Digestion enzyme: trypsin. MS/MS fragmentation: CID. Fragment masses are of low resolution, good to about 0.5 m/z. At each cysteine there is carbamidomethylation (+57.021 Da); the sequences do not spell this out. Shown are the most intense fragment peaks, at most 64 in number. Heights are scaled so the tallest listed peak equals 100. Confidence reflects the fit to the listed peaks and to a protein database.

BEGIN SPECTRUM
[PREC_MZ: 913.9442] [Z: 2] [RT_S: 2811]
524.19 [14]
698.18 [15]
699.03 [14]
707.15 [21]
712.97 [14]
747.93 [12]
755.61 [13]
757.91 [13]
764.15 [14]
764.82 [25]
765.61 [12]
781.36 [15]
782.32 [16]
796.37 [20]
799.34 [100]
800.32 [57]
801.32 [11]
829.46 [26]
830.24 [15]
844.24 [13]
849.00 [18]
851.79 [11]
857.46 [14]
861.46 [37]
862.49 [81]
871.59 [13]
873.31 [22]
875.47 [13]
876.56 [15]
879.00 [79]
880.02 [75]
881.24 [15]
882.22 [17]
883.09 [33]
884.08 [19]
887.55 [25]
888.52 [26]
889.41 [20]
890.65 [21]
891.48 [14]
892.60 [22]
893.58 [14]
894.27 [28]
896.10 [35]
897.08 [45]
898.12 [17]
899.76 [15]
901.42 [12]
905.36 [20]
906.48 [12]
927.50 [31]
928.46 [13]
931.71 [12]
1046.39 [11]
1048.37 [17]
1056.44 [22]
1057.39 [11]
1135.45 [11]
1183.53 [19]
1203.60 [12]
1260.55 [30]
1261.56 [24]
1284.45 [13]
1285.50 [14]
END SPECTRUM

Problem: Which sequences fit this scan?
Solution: {"LWDQTSSEVKEVYDK": "99%"}

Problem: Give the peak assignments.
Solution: 524.19: y4; 781.36: y6; 857.46: y14++; 1046.39: b9; 1183.53: y10; 1284.45: y11

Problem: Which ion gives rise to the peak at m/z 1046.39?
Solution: Assignment for m/z 1046.39: b9, i.e. the first 9 residues (LWDQTSSEV), charge 1+.